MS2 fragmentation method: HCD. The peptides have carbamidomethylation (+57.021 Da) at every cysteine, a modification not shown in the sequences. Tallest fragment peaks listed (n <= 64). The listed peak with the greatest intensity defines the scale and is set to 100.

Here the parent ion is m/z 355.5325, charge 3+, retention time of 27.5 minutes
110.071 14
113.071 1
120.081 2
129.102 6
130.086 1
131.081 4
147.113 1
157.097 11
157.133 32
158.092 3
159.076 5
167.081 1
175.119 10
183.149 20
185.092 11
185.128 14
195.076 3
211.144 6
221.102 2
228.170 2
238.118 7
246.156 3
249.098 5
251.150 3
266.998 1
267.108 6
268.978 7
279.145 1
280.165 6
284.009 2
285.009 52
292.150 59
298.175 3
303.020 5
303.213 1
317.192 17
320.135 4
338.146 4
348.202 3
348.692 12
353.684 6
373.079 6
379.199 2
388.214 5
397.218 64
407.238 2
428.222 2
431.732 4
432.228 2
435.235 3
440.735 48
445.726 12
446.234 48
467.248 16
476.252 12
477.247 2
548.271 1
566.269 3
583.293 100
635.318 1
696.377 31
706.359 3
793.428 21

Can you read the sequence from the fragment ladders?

The neutral mass is 1063.576 Da for the 3+ precursor at m/z 355.5325.

y-ion ladder, read starting at the C-terminus, from H2O plus a proton (19.018):
y1 175.119: +156.101 = R
y2 246.156: +71.037 = A
y3 317.192: +71.036 = A
y4 446.234: +129.042 = E
y5 583.293: +137.059 = H
y6 696.377: +113.084 = L/I
y7 793.428: +97.051 = P
MH+ exceeds the last y ion by 271.15, corresponding to an open gap

From these steps alone: <271.15>PLHEAAR. L is written for L/I.

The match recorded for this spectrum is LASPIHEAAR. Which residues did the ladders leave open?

- LAS: calculated 271.153, observed 271.15
The peptide's calculated mass is 1063.577 Da.

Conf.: 99%
Assignments: 110.071 is imm(H), 131.081 is int. AS-CO, 157.097 is int. SP-CO, 157.133 is a2, 158.092 is y1-NH3, 159.076 is int. AS, 167.081 is int. SP-H2O, 175.119 is y1, 183.149 is int. PI-CO, 185.092 is int. SP, 185.128 is b2, 211.144 is int. PI, 246.156 is y2, 249.098 is int. HE-H2O, 251.150 is int. IH, 267.108 is int. HE, 280.165 is int. SPI-H2O, 292.150 is y5++, 298.175 is int. SPI, 317.192 is y3, 320.135 is int. HEA-H2O, 338.146 is int. HEA, 348.202 is int. PIH, 348.692 is y6++, 388.214 is y7-H2O++, 397.218 is y7++, 428.222 is y4-H2O, 431.732 is y8-H2O++, 435.235 is int. SPIH, 440.735 is y8++, 446.234 is y4, 467.248 is y9-H2O++, 476.252 is y9++, 477.247 is int. PIHE, 566.269 is y5-NH3, 583.293 is y5, 696.377 is y6, 793.428 is y7